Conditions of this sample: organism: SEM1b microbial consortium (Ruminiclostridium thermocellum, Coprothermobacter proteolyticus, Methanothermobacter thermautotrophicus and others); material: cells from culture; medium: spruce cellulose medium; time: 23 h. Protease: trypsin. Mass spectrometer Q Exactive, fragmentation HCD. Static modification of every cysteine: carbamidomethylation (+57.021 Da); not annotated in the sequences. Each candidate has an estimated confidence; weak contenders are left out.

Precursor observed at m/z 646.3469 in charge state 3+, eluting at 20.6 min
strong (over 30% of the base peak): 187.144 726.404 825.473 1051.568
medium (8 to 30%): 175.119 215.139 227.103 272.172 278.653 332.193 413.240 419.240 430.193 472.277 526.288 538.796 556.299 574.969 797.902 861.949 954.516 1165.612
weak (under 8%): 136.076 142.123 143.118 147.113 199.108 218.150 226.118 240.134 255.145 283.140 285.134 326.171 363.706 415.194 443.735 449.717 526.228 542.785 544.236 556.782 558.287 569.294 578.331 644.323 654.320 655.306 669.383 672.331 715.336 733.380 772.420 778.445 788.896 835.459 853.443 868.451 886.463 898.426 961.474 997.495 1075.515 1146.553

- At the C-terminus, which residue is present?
  R, arginine.

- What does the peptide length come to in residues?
  17 residues in total.

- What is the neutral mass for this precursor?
  (m/z − 1.00728) × 3 = 1936.019 Da.

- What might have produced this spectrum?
  1. TIKEGDKNPEVGIHFPR | very strong

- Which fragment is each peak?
  175.119 = y1; 187.144 = a2; 199.108 = PE-CO internal; 215.139 = b2; 227.103 = PE internal; 255.145 = y2-NH3; 272.172 = y2; 278.653 = y4(2+); 285.134 = HF internal; 326.171 = PEV internal; 363.706 = y6(2+); 413.240 = y7(2+); 415.194 = GDKN internal; 419.240 = y3; 430.193 = KEGD internal; 443.735 = b8(2+); 472.277 = b4; 526.288 = y9(2+); 556.299 = y4; 556.782 = b10(2+); 574.969 = y15(3+); 644.323 = b6; 669.383 = y5; 726.404 = y6; 733.380 = y13(2+); 772.420 = b7; 788.896 = y14-H2O(2+); 797.902 = y14(2+); 825.473 = y7; 853.443 = y15-NH3(2+); 861.949 = y15(2+); 868.451 = b8-H2O; 886.463 = b8; 954.516 = y8; 1051.568 = y9; 1165.612 = y10